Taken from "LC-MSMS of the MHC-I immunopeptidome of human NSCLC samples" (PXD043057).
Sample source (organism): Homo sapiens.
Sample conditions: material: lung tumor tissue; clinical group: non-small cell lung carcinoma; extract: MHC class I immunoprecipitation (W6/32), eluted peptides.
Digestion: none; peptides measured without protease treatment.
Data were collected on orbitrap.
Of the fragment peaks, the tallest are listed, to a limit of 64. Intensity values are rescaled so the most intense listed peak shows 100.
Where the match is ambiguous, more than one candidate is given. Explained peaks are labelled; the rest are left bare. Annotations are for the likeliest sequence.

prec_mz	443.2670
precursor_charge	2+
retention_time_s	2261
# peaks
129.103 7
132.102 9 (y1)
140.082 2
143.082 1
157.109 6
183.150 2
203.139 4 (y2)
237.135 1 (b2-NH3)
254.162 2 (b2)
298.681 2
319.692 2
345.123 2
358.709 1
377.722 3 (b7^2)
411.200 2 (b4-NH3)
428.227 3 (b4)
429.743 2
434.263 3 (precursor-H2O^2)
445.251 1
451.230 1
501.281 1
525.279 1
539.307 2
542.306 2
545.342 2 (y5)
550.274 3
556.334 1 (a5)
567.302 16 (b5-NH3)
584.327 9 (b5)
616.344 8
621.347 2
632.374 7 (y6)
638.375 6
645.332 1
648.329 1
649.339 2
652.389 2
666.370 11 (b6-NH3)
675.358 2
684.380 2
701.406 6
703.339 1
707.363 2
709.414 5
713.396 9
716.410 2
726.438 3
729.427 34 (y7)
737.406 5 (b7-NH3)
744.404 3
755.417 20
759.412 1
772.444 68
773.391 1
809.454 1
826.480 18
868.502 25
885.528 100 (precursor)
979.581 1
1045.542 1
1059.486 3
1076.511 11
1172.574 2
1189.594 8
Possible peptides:
1. RPSSRVAL [secure, 98%]
Elemental formula: C37H68N14O11
Calculated monoisotopic mass: 884.5192 Da
Error: +0.3 ppm
Matched intensity: 45%
Bonds covered: 7 of 7
From protein: Histone-lysine N-methyltransferase EHMT2 (EHMT2, Q96KQ7)
Order taken from the database: none